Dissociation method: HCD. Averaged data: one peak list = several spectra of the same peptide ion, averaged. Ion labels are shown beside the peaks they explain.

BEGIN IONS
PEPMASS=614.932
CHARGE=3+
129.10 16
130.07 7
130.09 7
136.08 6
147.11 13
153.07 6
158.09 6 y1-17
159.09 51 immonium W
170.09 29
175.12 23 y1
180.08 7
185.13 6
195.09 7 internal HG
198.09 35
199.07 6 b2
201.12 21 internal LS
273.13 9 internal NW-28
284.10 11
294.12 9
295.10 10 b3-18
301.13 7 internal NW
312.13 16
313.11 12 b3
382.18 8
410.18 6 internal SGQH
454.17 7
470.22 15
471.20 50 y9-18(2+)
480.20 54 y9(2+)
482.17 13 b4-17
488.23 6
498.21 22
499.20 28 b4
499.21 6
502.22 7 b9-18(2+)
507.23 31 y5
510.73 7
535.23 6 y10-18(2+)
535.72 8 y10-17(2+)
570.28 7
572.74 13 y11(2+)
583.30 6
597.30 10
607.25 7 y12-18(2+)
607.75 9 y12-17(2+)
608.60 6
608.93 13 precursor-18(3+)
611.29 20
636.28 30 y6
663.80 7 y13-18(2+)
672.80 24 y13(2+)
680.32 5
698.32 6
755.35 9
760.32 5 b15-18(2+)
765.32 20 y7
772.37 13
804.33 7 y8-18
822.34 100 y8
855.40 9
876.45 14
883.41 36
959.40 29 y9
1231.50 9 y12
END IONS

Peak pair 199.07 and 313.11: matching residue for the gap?
Measured gap 114.04 versus residue mass 114.04: a match to asparagine (N).

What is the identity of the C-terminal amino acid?
Arginine, symbol R.

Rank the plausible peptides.
Q(-17.03)SNWLSGQHGEEGGSMR
Estimated confidence: high